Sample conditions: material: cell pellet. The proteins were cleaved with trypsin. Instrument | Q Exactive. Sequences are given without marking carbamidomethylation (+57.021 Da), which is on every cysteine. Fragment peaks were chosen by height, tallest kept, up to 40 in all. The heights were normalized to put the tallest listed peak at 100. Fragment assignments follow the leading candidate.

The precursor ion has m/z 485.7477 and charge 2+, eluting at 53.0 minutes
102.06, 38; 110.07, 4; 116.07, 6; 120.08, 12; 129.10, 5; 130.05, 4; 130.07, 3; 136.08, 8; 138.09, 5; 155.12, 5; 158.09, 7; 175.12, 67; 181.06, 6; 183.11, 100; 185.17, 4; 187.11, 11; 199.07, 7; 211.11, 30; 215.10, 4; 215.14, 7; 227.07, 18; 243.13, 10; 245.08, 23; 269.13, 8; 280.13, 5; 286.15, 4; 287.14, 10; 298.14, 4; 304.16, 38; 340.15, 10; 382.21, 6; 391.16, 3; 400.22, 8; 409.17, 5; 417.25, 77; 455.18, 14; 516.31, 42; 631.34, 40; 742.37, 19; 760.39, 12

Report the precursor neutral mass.
969.481 Da, calculated as (m/z − 1.00728) × 2.

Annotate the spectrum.
175.12 -> y_1, 304.16 -> y_2, 417.25 -> y_3, 516.31 -> y_4, 631.34 -> y_5, 760.39 -> y_6, 211.11 -> b_2, 340.15 -> b_3, 455.18 -> b_4, 158.09 -> y_1-17, 286.15 -> y_2-18, 287.14 -> y_2-17, 400.22 -> y_3-17, 742.37 -> y_6-18, 183.11 -> a_2, 187.11 -> int. DV-28, 215.10 -> int. DV, 215.14 -> int. LE-28, 227.07 -> int. ED-18, 243.13 -> int. LE, 245.08 -> int. ED, 102.06 -> E immonium

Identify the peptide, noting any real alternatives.
[-17.0265]-QVEDVLER
Certainty: high, 99%
Competing matches: none in contention

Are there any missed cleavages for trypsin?
Zero missed sites.

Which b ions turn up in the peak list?
b2, b3 and b4.

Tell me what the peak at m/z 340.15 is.
Peak m/z 340.15 -> b_3: the first 3 residues (QVE), charge 1+.